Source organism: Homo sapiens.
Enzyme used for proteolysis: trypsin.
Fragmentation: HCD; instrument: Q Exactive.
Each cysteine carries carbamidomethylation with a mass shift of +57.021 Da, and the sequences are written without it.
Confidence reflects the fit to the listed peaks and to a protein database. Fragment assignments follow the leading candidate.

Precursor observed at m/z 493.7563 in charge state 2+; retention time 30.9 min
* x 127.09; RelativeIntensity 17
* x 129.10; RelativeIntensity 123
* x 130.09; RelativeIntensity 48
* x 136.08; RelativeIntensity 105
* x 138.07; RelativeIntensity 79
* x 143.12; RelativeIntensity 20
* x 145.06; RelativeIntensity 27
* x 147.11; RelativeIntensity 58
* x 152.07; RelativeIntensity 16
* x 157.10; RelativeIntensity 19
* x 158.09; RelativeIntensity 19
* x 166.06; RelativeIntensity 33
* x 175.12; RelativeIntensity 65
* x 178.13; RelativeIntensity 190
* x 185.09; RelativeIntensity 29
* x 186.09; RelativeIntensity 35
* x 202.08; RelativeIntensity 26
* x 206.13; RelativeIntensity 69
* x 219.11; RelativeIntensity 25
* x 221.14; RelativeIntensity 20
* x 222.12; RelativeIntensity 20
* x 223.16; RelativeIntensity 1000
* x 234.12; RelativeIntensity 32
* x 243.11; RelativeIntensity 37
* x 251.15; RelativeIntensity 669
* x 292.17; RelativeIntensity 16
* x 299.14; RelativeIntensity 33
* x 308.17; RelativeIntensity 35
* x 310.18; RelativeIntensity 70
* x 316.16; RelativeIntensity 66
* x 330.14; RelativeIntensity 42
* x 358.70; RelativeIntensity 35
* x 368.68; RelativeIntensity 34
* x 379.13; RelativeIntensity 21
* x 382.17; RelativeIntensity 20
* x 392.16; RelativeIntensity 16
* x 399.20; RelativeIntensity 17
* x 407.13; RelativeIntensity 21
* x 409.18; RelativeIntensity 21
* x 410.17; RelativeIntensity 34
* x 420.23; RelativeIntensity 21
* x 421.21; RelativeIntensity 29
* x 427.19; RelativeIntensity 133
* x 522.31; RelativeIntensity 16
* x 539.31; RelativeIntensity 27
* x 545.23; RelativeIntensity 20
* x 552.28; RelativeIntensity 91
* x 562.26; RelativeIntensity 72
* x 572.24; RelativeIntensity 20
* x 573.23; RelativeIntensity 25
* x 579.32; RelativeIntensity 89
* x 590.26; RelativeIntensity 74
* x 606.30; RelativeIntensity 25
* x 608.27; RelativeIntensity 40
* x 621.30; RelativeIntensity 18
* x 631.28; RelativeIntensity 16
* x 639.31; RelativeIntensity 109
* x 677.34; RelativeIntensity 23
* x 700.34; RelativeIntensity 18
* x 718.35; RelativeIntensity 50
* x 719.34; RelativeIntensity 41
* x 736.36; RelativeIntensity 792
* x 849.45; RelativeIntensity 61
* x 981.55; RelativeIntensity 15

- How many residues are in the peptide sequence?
  9 residues in total.

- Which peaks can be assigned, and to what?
  223.16 = a2; 736.36 = y7; 251.15 = b2; 427.19 = PSGGQ internal; 129.10 = y1-H2O; 639.31 = y6; 136.08 = imm. Y; 552.28 = y5; 590.26 = PSGGQY internal; 310.18 = y2; 849.45 = y8; 147.11 = y1; 718.35 = y7-H2O; 130.09 = y1-NH3; 330.14 = SGGQ internal; 719.34 = y7-NH3; 243.11 = GGQ internal; 186.09 = GQ internal; 368.68 = y7^2+; 299.14 = PSGG internal; 421.21 = y3-NH3; 185.09 = PS internal; 145.06 = SG internal; 202.08 = SGG internal; 677.34 = b7; 420.23 = y3-H2O; 158.09 = GQ-CO internal; 157.10 = PS-CO internal; 621.30 = y6-H2O; 292.17 = y2-H2O

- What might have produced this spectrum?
  HLPSGGQYK (confidence 99%)

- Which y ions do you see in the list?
  y1, y2, y5, y6, y7 and y8.

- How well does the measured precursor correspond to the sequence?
  The theoretical m/z is 493.7563, which gives an error of -0.1 ppm.

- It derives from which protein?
  Gamma-crystallin S (CRYGS, P22914), residues 87 to 95.